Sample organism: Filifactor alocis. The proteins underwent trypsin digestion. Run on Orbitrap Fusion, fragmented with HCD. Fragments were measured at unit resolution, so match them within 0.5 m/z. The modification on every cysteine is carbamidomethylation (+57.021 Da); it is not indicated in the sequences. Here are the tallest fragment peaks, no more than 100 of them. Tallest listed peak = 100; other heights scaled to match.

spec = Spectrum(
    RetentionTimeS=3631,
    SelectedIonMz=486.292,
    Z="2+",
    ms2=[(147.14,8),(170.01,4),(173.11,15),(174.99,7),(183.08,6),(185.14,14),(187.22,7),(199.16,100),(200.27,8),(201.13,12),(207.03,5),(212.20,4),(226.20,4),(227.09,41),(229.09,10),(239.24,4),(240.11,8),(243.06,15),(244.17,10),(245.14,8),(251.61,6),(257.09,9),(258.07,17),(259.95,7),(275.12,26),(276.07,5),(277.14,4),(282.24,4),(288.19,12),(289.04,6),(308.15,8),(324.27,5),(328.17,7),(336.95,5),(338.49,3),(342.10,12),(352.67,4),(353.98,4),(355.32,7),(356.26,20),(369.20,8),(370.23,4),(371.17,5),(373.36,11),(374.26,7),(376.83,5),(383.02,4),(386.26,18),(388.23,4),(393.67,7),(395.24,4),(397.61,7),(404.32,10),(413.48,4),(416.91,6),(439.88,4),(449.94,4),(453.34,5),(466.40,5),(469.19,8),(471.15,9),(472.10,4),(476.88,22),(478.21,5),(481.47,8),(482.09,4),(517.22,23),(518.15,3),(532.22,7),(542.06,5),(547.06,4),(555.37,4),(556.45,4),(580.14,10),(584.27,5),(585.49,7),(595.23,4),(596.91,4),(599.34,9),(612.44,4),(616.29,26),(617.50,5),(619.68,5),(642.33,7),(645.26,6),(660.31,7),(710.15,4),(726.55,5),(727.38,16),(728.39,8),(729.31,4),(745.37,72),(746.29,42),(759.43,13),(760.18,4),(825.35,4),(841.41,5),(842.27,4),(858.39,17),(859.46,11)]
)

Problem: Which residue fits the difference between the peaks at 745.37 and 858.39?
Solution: The gap is 113.02, which matches leucine or isoleucine (L/I), residue mass 113.08.

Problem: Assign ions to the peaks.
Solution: 147.14 = y(1) +K | 275.12 = y(2) +Q | 517.22 = y(4) +LE | 616.29 = y(5) +V | 745.37 = y(6) +E | 373.36 = y(6)²⁺ | 858.39 = y(7) +L | 227.09 = b(2) +LL | 356.26 = b(3) +E | 825.35 = b(7) | 257.09 = y(2)-H2O | 258.07 = y(2)-NH3 | 727.38 = y(6)-H2O | 841.41 = y(7)-NH3 | 199.16 = a(2) | 328.17 = a(3) | 518.15 = y(4) M+1 | 746.29 = y(6) M+1 | 859.46 = y(7) M+1

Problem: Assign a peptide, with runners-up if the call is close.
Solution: LLEVLEQK, probability 99%

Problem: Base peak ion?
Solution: You are looking at a(2) at m/z 199.16, which corresponds to the first 2 residues (LL), charge 1+, minus CO.

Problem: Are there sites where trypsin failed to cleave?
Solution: The peptide contains none.

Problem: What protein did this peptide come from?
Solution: Glutamate--tRNA ligase (gltX, D6GU14), residues 414 to 421.

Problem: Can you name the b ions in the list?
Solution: b2, b3 and b7.